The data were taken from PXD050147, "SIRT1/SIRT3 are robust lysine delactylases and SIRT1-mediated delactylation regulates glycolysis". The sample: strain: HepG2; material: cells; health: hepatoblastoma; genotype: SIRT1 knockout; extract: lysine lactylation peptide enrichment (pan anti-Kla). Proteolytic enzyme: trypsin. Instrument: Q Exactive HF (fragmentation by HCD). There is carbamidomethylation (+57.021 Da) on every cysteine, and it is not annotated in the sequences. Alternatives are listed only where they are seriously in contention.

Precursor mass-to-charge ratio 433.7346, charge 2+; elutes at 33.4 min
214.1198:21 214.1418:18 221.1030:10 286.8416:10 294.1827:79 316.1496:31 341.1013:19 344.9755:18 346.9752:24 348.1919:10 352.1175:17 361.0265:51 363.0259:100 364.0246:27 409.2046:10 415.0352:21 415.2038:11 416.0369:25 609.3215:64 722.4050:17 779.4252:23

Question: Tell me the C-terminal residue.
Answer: That is lysine (K).

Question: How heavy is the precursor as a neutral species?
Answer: 865.455 Da, obtained as 2 × (m/z − 1.00728).

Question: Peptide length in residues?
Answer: 7 residues long.

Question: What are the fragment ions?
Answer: {"y2": 294.1827, "y3": 409.2046, "y4": 609.3215, "y5": 722.4050, "y6": 779.4252}

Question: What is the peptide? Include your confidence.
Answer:
- SGLK[+72.0211]DFK, probability 90%

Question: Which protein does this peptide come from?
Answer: RANBP2-like and GRIP domain-containing protein 1 (RGPD1, P0DJD0), residues 1184 to 1190 (shared; other genes: 6).